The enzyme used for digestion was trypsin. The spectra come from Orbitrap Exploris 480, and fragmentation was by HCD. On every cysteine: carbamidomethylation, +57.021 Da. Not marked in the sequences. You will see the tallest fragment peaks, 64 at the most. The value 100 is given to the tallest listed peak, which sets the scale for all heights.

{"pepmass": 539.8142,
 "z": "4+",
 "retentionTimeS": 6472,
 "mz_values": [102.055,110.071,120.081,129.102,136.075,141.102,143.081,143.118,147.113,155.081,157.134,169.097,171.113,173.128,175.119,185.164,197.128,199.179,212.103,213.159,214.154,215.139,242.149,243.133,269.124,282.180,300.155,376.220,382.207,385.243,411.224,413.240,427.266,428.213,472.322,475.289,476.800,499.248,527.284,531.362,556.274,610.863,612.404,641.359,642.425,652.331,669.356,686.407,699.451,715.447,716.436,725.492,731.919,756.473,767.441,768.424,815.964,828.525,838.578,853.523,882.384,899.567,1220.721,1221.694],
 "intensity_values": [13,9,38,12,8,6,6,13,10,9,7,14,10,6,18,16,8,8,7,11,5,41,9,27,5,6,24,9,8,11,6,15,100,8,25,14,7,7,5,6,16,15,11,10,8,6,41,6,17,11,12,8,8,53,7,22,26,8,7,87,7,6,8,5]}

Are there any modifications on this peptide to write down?
Nope.

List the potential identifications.
LEGIIPALEPSHAIAEVIKR 0.99

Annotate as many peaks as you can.
* 175.119 = y1
* 715.447 = y6
* 828.525 = y7
* 899.567 = y8
* 1220.721 = y11
* 610.863 = y11 2+
* 731.919 = y13 2+
* 767.441 = y14 2+
* 815.964 = y15 2+
* 243.133 = b2
* 300.155 = b3
* 413.240 = b4
* 215.139 = a2
* 385.243 = a4
* 282.180 = internal-IPA
* 411.224 = internal-PALE
* 102.055 = imm. E
* 110.071 = imm. H